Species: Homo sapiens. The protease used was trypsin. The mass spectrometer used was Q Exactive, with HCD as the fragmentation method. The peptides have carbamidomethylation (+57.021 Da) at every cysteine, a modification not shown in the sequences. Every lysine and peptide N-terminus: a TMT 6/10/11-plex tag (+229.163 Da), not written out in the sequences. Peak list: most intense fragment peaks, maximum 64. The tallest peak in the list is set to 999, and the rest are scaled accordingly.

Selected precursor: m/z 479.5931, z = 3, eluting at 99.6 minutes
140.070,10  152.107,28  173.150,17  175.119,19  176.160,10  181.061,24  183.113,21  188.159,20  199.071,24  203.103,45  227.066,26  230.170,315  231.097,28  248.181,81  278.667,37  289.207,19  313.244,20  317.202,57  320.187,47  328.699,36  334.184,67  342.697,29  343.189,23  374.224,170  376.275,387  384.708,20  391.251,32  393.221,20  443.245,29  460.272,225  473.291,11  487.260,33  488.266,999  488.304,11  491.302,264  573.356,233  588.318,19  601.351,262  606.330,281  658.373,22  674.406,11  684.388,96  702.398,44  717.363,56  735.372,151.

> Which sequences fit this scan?
SGNLTEDDK, probability 0.99

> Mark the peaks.
488.266 (b3), 376.275 (y1), 230.170 (whole tag), 606.330 (y3), 491.302 (y2), 601.351 (b4), 573.356 (a4), 460.272 (a3), 374.224 (b2), 735.372 (y4), 684.388 (b5-18), 317.202 (b1), 717.363 (y4-18), 203.103 (int TE-28), 702.398 (b5), 231.097 (int TE), 588.318 (y3-18), 289.207 (a1), 473.291 (y2-18), 674.406 (a5)